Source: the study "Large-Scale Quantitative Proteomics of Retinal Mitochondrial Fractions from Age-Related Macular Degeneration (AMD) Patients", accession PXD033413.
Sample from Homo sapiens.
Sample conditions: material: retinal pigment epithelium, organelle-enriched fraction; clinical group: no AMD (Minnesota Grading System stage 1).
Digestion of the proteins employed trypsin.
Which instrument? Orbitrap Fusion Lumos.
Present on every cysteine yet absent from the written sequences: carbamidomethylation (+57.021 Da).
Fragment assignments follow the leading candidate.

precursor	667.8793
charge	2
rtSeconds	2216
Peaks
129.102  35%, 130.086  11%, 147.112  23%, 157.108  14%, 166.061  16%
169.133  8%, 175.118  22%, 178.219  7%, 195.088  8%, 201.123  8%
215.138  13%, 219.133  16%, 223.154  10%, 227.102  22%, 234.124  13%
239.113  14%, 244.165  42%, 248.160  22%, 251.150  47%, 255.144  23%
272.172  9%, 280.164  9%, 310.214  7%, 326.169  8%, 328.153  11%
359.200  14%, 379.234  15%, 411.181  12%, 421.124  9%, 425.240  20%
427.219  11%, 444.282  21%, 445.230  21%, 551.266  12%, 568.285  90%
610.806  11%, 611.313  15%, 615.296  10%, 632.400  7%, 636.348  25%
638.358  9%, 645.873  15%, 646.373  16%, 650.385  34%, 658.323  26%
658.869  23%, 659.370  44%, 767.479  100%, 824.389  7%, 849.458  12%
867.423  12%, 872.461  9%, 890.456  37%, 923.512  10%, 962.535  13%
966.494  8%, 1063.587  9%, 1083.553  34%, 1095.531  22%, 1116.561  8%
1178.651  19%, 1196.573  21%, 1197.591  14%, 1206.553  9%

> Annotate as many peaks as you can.
175.12 y1
272.17 y2
767.48 y7
1178.65 y11
568.29 b5
849.46 b8
962.54 b9
1063.59 b10
157.11 y1-H2O
255.14 y2-NH3
551.27 b5-NH3
658.87 parent-H2O 2+
659.37 parent-NH3 2+

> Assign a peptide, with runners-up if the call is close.
RPQADPALLTPR
Confidence: secure, 99%

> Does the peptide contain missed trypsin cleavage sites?
The peptide contains none.

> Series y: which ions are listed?
y1, y2, y7 and y11.